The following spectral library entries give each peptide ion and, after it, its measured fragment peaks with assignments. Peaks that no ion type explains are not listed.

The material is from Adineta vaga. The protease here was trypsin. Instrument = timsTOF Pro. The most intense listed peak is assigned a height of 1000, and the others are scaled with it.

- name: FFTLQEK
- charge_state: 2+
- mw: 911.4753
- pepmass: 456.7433
        m/z  Intensität   Zuordnung
    267.149          97          a2
    276.156          41          y2
    295.145          56          b2
    343.198         319 TLQ internal
    386.203         115      y3-H2O
    387.188         294      y3-NH3
    404.214         165          y3
    490.266          41 FTLQ internal
    517.299         281          y4
    600.342         120      y5-H2O
    618.347        1000          y5
    747.408         175      y6-H2O
    765.416         381          y6
//
Match confidence: 99%

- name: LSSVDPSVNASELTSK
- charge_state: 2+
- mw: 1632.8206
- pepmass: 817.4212
        m/z  Intensität   Zuordnung
    270.147         117      b3-H2O
    288.157          42          b3
    335.191          79          y3
    389.167         180 SSVD internal
    502.252         585          b5
    566.798         331      y11^2+
    581.297          42      b6-H2O
    664.350         152          y6
    708.360          44  y14-H2O^2+
    735.386         120          y7
    767.396          56      b8-H2O
    785.404         124          b8
    849.429         285          y8
    881.434          41      b9-H2O
    899.448          65          b9
    948.493          46          y9
   1035.535         179         y10
   1132.583        1000         y11
   1247.609         522         y12
   1433.709         147         y14
//
Match confidence: 99%

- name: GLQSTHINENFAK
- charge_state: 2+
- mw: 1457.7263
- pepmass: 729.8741
        m/z  Intensität   Zuordnung
    365.218          18          y3
    386.206          10          b4
    469.241          12      b5-H2O
    580.791          31      y10^2+
    596.315          34          a6
    606.307          21      b6-H2O
    624.308          34          b6
    644.818          77      y11^2+
    709.398          11          a7
    719.379          15      b7-H2O
    720.863          54 parent-H2O^2+
    721.352         127 parent-NH3^2+
    737.389          47          b7
    835.435          85          y7
    851.442          19          b8
    972.495         118          y8
    980.480          21          b9
   1073.546          12          y9
   1076.510          14     b10-H2O
   1094.528          32         b10
   1143.556          15     y10-NH3
   1160.572          41         y10
   1241.592          39         b11
   1271.624         107     y11-NH3
   1288.631         142         y11
   1312.625          36         b12
   1401.711          34         y12
   1458.738        1000      parent
//
Match confidence: 99%